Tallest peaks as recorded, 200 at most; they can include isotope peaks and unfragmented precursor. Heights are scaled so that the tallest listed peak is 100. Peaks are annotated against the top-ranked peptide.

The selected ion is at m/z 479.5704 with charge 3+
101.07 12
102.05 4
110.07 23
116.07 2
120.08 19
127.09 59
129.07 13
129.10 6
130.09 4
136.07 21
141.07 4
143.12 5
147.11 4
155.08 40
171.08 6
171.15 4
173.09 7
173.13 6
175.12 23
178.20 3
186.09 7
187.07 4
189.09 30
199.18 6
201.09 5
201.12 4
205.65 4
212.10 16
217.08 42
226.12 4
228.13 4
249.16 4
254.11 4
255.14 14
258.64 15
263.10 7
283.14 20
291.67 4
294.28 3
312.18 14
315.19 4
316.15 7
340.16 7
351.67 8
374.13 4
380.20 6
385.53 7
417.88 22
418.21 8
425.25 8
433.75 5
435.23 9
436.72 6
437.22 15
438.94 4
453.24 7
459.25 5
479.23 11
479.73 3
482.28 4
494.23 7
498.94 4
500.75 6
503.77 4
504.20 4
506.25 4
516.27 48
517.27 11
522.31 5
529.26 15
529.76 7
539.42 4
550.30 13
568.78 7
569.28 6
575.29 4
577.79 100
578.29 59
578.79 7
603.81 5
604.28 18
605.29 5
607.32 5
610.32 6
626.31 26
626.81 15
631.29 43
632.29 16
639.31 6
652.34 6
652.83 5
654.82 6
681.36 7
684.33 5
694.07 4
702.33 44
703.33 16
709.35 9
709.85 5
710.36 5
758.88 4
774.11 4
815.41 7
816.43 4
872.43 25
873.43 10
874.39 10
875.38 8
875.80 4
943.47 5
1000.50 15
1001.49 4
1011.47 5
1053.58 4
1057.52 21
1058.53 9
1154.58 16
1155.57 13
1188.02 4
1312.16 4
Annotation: 101.07 = a2+, 110.07 = immonium H, 120.08 = immonium F, 127.09 = internal GP-CO, 129.07 = b2+, 155.08 = internal GP, 175.12 = y1+, 186.09 = b3+, 187.07 = internal AD, 212.10 = internal PGG, 226.12 = internal AGP, 255.14 = a4+, 258.64 = y4++, 283.14 = b4+, 312.18 = y2+, 316.15 = y5++, 340.16 = internal PGGAG, 351.67 = y6++, 380.20 = b5+, 417.88 = y13+++, 418.21 = y13+++ 13C, 436.72 = y8++, 437.22 = b6+, 453.24 = internal PGGAGL, 459.25 = y3+, 494.23 = b7+, 500.75 = y10++, 516.27 = y4+, 517.27 = y4+ 13C, 529.26 = y11++, 529.76 = y11++ 13C, 568.78 = y12-H2O++, 569.28 = y12-NH3++, 577.79 = y12++, 578.29 = y12++ 13C, 578.79 = y12++ 13C2, 604.28 = b9-H2O+, 605.29 = b9-H2O+ 13C, 626.31 = y13++, 626.81 = y13++ 13C, 631.29 = y5+, 654.82 = y14++, 684.33 = y6-H2O+, 702.33 = y6+, 703.33 = y6+ 13C, 815.41 = y7+, 872.43 = y8+, 873.43 = y8+ 13C, 943.47 = y9+, 1000.50 = y10+, 1057.52 = y11+, 1058.53 = y11+ 13C, 1154.58 = y12+, 1155.57 = y12+ 13C
Peptide: GAGPPGGAGLADGFHR
Estimated confidence: 0.99
Elemental formula: C62H93N21O19 | Calculated monoisotopic mass: 1435.6957 Da | Precursor mass error: -4.4 ppm | Residues whose order the peaks leave open: G1-A2

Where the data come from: Sample details: run type: standard. The fragmentation method was HCD. Origin: chemical peptide synthesis.